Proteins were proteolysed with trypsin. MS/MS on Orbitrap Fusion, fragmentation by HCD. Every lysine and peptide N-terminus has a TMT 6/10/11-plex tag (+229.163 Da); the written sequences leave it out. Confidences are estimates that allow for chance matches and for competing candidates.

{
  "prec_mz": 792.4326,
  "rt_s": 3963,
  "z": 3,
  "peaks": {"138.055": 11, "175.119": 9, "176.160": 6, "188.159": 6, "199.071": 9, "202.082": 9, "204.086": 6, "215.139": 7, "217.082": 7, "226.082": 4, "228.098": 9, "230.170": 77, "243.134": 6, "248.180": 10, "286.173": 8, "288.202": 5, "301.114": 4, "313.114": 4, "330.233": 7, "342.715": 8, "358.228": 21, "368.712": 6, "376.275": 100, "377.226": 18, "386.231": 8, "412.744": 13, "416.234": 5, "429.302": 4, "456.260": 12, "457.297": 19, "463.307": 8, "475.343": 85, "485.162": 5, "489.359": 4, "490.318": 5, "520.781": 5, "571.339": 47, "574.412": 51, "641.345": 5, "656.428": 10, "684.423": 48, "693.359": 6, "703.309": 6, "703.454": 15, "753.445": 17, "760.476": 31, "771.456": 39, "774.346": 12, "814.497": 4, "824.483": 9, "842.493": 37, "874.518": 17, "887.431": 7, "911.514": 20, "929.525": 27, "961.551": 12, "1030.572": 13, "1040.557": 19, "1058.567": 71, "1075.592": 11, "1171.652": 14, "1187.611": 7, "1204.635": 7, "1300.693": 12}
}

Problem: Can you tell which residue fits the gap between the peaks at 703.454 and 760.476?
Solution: The distance between the peaks is 57.022, which fits the residue mass of glycine (G), 57.021.

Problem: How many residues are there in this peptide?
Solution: It contains 18 residues.

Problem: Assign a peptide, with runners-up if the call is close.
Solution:
1. QVNLSASEIENSNGEVVK, probability 99%

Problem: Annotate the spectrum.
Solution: internal-SE-H2O (199.071), internal-NS (202.082), internal-EI-CO (215.139), internal-SE (217.082), whole tag (230.170), internal-EI (243.134), internal-NGE (301.114), a1 (330.233), b1 (358.228), y1 (376.275), a2 (429.302), b2 (457.297), y2 (475.343), b3 (571.339), y3 (574.412), a4 (656.428), b4 (684.423), y4 (703.454), b5-H2O (753.445), y5 (760.476), b5 (771.456), a6 (814.497), b6-H2O (824.483), b6 (842.493), y6 (874.518), b7-H2O (911.514), b7 (929.525), y7 (961.551), a8 (1030.572), b8-H2O (1040.557), b8 (1058.567), y8 (1075.592), b9 (1171.652), y9-NH3 (1187.611), y9 (1204.635), b10 (1300.693)

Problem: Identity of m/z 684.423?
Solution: Assignment for m/z 684.423: b4, i.e. the first 4 residues (QVNL), charge 1+.

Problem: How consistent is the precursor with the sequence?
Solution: Against the calculated m/z of 792.4321, the error is +0.6 ppm.